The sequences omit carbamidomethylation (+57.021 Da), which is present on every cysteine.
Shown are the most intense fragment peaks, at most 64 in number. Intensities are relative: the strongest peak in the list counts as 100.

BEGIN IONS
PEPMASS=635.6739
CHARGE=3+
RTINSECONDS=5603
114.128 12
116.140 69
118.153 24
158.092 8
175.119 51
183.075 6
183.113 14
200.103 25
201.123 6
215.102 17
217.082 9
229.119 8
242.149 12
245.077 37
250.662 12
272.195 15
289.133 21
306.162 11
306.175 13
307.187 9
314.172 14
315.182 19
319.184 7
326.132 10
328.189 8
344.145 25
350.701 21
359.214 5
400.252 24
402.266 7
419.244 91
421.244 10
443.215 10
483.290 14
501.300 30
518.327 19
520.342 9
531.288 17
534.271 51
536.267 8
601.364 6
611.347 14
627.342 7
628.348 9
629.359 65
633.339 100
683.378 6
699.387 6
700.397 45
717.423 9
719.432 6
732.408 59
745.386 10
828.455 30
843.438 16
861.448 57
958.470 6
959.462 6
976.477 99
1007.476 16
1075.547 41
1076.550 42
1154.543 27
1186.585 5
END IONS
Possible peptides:
1. (me2+4)-LQQTQAQVDEVVDIMR	good, 90%
Theoretical neutral mass: 1903.9975 Da | Error: +1.2 ppm | Backbone bonds with an ion: 10 of 15 | Residues whose order the peaks leave open: L1-Q3, T4-Q7
What each peak is: 633.339 (y5), 976.477 (y8), 419.244 (y3), 732.408 (y6), 861.448 (y7), 534.271 (y4), 175.119 (y1), 1076.550 (y9 isotope), 1075.547 (y9), 245.077 (internal DE), 200.103 (internal QA), 344.145 (internal VDE), 118.153 (a1), 289.133 (y2-NH3), 215.102 (internal VD), 843.438 (y7-H2O), 314.172 (internal VVD), 306.162 (y2), 326.132 (internal VDE-H2O), 443.215 (internal VDEV), 217.082 (internal DE-CO), 229.119 (internal EV), 328.189 (internal EVV), 158.092 (y1-NH3), 402.266 (b3), 201.123 (internal EV-CO), 958.470 (y8-H2O), 1186.585 (y10-NH3)

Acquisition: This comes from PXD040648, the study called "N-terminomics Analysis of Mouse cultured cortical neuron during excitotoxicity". The sample originates from Mus musculus. The study asks which neuronal proteins are proteolytically processed during glutamate-induced excitotoxicity, using N-terminomics (TAILS) on cultured mouse cortical neurons. Untreated neurons and neurons treated with 100 µM glutamate, with or without 20 µM calpeptin, for 30 or 240 min were differentially dimethyl-labelled and combined 1:1, in three biological replicates. These runs appear to be fractions of a calpeptin plus glutamate, 240 min, replicate 3 mix. Protease used: trypsin. The spectra come from LTQ Orbitrap, and fragmentation was by HCD.